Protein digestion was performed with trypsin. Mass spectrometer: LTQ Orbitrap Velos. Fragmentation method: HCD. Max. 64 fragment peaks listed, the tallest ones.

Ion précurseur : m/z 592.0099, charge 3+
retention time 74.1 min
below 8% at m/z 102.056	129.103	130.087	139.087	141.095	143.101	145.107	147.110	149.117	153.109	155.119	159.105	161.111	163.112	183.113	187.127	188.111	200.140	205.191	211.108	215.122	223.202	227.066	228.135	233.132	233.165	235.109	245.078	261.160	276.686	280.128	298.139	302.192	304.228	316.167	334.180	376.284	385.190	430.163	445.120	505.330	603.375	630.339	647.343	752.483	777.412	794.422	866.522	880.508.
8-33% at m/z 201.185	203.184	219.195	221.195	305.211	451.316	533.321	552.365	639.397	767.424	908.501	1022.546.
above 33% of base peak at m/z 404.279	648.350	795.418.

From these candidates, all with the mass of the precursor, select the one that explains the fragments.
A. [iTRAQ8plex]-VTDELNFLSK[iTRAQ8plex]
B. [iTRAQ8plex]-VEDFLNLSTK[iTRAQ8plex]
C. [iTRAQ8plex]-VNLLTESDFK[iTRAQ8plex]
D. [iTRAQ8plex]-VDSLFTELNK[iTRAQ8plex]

Candidate B, [iTRAQ8plex]-VEDFLNLSTK[iTRAQ8plex]. b and y ions that find a matching peak: 3 for A, 12 for B, 2 for C and 4 for D.

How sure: very strong, 99%
What each peak is: 102.056 is imm(E) | 200.140 is internal LN-CO | 227.066 is internal ED-H2O | 228.135 is internal LN | 233.165 is internal FL-CO | 245.078 is internal ED | 261.160 is internal FL | 276.686 is y2++ | 305.211 is cleaved tag | 376.284 is a1 | 404.279 is b1 | 451.316 is y1 | 505.330 is a2 | 533.321 is b2 | 552.365 is y2 | 630.339 is b3-H2O | 639.397 is y3 | 648.350 is b3 | 752.483 is y4 | 767.424 is a4 | 777.412 is b4-H2O | 795.418 is b4 | 866.522 is y5 | 880.508 is a5 | 908.501 is b5 | 1022.546 is b6